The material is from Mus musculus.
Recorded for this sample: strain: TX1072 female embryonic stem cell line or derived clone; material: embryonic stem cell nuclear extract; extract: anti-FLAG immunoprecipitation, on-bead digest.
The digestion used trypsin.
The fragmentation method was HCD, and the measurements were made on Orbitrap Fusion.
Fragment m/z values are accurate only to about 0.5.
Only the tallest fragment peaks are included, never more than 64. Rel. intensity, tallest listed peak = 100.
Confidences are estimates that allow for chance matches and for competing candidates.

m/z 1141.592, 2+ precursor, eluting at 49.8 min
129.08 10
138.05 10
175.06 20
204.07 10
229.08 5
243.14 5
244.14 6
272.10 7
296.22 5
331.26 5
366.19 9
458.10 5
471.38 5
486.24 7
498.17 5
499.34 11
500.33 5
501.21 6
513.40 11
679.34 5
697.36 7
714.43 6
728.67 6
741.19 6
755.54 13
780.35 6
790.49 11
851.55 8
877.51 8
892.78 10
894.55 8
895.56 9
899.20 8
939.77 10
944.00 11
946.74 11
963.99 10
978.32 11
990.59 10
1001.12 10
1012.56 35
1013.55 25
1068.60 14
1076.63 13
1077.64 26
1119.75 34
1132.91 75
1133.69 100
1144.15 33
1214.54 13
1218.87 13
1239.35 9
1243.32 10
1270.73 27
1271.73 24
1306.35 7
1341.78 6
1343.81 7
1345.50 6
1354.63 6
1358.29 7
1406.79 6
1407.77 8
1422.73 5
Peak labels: 175.06 -> y1; 679.34 -> y5; 1012.56 -> y8; 1214.54 -> y10; 1343.81 -> y11; 513.40 -> b4; 755.54 -> b6; 939.77 -> b8; 1068.60 -> b9; 1270.73 -> b11; 366.19 -> b3-H2O; 129.08 -> a1; 1132.91 -> precursor-H2O++; 1013.55 -> y8 isotope; 1271.73 -> b11 isotope
Possible peptides: {"RVKEIEAIESDSFVQQTFR": 0.99}
Modifications: none | Share of listed intensity explained: 35% | Source protein: Serine/Arginine-related protein 53 (Rsrc1, Q9DBU6) | Protein positions: 228-246